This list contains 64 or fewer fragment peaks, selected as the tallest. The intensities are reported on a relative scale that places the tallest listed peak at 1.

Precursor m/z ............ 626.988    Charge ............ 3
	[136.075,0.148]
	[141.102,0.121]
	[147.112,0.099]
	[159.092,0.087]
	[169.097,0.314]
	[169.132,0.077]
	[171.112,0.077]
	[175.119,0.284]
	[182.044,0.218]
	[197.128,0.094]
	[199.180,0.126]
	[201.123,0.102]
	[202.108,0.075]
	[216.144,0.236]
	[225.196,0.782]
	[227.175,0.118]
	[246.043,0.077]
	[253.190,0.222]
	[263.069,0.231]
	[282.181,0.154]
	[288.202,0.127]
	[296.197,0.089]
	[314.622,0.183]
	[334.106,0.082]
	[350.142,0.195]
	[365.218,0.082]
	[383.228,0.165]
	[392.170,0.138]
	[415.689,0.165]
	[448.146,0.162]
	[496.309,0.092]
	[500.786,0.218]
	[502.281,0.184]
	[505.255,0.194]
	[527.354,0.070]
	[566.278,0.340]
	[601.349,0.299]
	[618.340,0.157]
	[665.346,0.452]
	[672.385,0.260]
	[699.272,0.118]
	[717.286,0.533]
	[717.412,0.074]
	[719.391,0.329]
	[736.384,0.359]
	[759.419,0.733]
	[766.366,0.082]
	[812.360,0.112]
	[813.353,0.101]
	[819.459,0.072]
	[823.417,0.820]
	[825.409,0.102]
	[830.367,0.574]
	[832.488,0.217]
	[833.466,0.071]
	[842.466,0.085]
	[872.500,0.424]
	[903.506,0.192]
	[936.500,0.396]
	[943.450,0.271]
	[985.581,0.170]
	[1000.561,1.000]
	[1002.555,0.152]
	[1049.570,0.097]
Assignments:
175.119	y1
288.202	y2
566.278	y4
665.346	y5
736.384	y6
823.417	y7
936.500	y8
263.069	b2
334.106	b3
448.146	b4
717.286	b7
830.367	b8
943.450	b9
502.281	y4-CH4SO
601.349	y5-CH4SO
672.385	y6-CH4SO
759.419	y7-CH4SO
872.500	y8-CH4SO
985.581	y9-CH4SO
699.272	b7-H2O
766.366	b8-CH4SO
812.360	b8-H2O
383.228	int. PTAL
496.309	int. PTALL
Suggested sequence: DM[Oxidation]ANPTALLLSAVMM[Oxidation]LR (prob. 55%) / DM[Oxidation]ANPTALLLSAVM[Oxidation]MLR (prob. 45%)
Protein match: Isocitrate dehydrogenase [NAD] subunit alpha, mitochondrial (Idh3a, Q9D6R2)
Location: 300-316
Protein's organism: Mus musculus

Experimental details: This sample is of Mus musculus origin. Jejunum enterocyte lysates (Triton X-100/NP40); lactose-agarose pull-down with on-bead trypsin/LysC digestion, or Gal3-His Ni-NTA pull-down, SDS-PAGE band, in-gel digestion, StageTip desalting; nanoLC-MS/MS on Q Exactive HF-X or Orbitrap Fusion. Conditions of this sample: strain: C57BL/6; material: jejunum enterocytes. Digestion: trypsin. MS/MS fragmentation: HCD.